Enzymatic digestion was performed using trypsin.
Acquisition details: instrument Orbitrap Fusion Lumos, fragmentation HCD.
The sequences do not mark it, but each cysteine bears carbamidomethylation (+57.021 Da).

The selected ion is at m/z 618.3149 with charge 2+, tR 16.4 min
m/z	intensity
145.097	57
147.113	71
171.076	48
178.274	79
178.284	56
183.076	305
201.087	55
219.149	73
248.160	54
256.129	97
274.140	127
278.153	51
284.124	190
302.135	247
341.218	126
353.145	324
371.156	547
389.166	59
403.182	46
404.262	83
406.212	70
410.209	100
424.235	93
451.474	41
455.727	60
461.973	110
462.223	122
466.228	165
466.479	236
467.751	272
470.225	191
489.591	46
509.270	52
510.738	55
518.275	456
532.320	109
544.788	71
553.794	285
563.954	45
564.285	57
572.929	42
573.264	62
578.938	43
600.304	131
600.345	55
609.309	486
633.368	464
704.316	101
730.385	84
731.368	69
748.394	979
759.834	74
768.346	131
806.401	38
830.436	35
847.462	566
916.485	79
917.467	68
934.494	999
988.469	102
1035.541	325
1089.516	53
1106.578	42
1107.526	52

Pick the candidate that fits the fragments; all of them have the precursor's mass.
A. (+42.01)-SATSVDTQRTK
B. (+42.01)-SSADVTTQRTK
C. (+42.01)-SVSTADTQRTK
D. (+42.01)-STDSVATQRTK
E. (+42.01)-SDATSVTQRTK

A, that is, (+42.01)-SATSVDTQRTK. Count the b and y ions that match: 20 for A, 10 for B, 11 for C, 10 for D and 10 for E.

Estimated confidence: 0.99
Fragment assignments: y1 = 147.113; b2-H2O = 183.076; b2 = 201.087; y2 = 248.160; a3 = 274.140; b3-H2O = 284.124; b3 = 302.135; b4-H2O = 371.156; b4 = 389.166; internal-TSVD = 403.182; y3 = 404.262; y7++ = 424.235; y8++ = 467.751; b5-H2O = 470.225; y9-H2O++ = 509.270; y9++ = 518.275; y4 = 532.320; y10-H2O++ = 544.788; y10++ = 553.794; prec-H2O++ = 609.309; y5 = 633.368; b7 = 704.316; y6-H2O = 730.385; y6-NH3 = 731.368; y6 = 748.394; y7-NH3 = 830.436; y7 = 847.462; y8-H2O = 916.485; y8-NH3 = 917.467; y8 = 934.494; b9 = 988.469; y9 = 1035.541; b10 = 1089.516; y10 = 1106.578